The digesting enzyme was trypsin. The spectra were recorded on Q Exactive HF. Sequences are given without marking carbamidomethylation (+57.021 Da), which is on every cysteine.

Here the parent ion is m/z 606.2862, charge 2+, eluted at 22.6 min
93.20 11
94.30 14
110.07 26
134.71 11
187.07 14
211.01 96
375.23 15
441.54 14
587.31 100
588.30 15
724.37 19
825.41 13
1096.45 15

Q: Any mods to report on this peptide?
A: No reportable modification.

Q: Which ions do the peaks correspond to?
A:
  110.07 imm(H)
  187.07 b2+
  375.23 y3+
  587.31 y5+
  724.37 y6+
  825.41 y7+

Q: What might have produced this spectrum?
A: ADEATHPDSLR [0.99]